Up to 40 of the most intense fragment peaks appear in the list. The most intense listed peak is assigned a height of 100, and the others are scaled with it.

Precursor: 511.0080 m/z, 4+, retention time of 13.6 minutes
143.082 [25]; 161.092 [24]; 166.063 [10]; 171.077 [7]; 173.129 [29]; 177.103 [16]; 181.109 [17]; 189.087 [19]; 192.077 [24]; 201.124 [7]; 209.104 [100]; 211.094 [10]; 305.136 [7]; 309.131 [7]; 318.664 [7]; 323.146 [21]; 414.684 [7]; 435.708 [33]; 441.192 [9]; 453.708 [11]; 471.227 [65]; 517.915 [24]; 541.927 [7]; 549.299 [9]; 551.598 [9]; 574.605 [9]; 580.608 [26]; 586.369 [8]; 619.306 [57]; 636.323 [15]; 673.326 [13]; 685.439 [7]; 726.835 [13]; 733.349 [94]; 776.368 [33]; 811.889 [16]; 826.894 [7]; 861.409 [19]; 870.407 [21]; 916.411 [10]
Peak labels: 580.608: b15(3+); 161.092: a2; 870.407: b15(2+); 189.087: b2; 861.409: b8; 171.077: b2-H2O
Suggested sequence: STVSRSQDQDHQRVDAVL 0.60 / anything else 0.40
Measured neutral mass: 2040.003 Da

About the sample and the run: Sample organism: Nitrospira moscoviensis. The sample: strain: M-1; genome: NZ_CP011801.1; material: cells; medium: NOB mineral salts medium with nitrite; setting: membrane bioreactor, steady state; extract: membrane protein fraction (DDM solubilised). The digesting enzyme was chymotrypsin. Acquired on Q Exactive.